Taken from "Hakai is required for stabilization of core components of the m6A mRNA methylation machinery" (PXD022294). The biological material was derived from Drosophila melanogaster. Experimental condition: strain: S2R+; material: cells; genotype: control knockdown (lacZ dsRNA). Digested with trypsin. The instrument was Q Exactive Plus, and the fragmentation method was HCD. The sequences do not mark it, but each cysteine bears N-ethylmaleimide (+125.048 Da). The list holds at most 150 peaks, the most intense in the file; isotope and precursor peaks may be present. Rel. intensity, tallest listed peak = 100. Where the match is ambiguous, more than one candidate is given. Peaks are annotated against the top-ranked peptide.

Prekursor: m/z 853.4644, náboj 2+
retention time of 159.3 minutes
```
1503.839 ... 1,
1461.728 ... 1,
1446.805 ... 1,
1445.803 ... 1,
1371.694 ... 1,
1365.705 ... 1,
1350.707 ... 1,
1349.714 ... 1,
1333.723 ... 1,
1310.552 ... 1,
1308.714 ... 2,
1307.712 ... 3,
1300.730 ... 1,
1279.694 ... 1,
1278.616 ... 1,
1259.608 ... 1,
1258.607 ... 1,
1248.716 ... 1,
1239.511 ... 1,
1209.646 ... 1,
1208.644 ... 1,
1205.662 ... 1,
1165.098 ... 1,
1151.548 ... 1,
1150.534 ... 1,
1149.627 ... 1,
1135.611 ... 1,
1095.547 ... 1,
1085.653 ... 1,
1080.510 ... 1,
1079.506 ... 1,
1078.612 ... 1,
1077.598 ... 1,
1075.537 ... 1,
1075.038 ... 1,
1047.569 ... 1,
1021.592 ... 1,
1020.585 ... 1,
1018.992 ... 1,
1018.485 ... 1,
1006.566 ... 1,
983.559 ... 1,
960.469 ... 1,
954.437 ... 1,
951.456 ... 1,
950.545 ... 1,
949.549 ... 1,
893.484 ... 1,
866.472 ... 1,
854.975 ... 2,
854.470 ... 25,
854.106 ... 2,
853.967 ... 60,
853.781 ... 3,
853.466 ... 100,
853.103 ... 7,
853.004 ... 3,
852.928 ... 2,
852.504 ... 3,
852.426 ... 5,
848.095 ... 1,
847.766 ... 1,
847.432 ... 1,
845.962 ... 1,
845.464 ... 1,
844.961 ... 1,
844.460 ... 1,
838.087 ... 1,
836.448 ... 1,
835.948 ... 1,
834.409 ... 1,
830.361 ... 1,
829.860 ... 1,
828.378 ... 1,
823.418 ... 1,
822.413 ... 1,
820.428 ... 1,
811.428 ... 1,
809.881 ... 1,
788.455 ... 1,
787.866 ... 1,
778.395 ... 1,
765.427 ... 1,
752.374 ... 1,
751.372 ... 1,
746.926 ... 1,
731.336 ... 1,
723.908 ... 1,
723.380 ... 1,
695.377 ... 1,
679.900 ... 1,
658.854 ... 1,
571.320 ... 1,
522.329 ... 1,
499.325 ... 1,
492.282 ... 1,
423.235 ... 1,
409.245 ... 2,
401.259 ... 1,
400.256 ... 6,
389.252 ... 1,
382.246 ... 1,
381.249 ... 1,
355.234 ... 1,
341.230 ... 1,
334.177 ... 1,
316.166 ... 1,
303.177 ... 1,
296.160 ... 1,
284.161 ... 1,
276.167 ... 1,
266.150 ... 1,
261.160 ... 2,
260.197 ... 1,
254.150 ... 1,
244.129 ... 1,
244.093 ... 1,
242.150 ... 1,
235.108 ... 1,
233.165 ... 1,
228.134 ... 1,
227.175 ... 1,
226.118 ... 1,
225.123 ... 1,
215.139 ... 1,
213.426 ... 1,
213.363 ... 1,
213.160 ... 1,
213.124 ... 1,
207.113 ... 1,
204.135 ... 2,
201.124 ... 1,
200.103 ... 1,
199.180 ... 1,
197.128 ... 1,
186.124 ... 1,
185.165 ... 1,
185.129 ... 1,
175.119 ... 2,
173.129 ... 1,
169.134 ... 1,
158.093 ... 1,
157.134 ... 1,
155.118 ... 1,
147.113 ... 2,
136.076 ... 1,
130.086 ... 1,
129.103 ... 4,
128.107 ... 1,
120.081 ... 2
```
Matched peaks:
- imm. F, 120.081
- a2, 157.134
- y1-NH3, 158.093
- y1, 175.119
- b2, 185.129
- b3, 341.230
- b9^2, 492.282
- b5, 571.320
- y7, 723.380
- y8-H2O, 834.409
- parent-H2O^2, 844.460
- parent-NH3^2, 844.961
- parent-NH3^2 iso1, 845.464
- parent-NH3^2 iso2, 845.962
- parent^2, 853.466
- parent^2 iso1, 853.967
- parent^2 iso2, 854.470
- parent^2 iso3, 854.975
- b9, 983.559
- y11, 1135.611
- b12, 1300.730
- y13, 1365.705
Candidate: ALRTEAIVEFVASGSR - high
Elemental formula: C74H124N22O24; Calculated mass: 1704.9159 Da; Mass error: -1.0 ppm; Explained intensity: 63%; Bonds covered: 6 of 15; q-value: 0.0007; From protein: Staphylococcal nuclease domain-containing protein 1 (Tudor-SN, Q9W0S7); Residues: 534-549; Neutral mass: 1704.914 Da; Residues the ladder does not order: A1-L2, T4-E5, A6-E9, F10-A12, S13-S15
Apparently also in the isolation window: FLLQQALQHEVPVGK (2+, m/z 853.98): y1 147.113, y2 204.135, b2 261.160, y4 400.256, y5 499.325, y7 765.427, y8 893.484, y9 1006.566, y11 1205.662, b10 1208.644, b11 1307.712, y12 1333.723, y13 1446.805, b13 1503.839